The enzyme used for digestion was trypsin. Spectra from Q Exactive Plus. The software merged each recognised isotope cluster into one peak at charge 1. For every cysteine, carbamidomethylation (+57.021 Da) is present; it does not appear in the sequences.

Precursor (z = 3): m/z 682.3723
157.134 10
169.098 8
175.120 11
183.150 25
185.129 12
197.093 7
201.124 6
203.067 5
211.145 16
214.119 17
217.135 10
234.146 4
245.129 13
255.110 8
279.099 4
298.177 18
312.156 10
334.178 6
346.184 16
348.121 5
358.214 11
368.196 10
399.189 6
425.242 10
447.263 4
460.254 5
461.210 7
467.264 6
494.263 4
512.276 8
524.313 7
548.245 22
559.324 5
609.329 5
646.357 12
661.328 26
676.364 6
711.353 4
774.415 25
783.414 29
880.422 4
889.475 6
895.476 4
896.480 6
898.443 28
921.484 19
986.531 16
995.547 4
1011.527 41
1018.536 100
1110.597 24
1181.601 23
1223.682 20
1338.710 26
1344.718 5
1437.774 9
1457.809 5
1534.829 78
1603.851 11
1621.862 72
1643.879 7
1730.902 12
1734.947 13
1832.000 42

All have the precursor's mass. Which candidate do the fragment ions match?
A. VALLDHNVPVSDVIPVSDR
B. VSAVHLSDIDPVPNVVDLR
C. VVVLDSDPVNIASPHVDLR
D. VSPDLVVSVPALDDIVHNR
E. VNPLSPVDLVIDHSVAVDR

VNPLSPVDLVIDHSVAVDR (E).

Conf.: almost certain, 99%
Marked peaks: 175.120: y1, 183.150: int. PL-CO, 197.093: b2-NH3, 201.124: int. LS, 211.145: int. PL, 214.119: b2, 298.177: int. PLS, 312.156: int. PVD, 399.189: int. SPVD, 425.242: int. PVDL, 460.254: y4, 494.263: b5-NH3, 524.313: int. PVDLV, 559.324: y5, 609.329: int. PLSPVD, 646.357: y6, 783.414: y7, 898.443: y8, 1011.527: y9, 1110.597: y10, 1223.682: y11, 1338.710: y12, 1437.774: y13, 1534.829: y14, 1603.851: y15-H2O, 1621.862: y15, 1734.947: y16, 1832.000: y17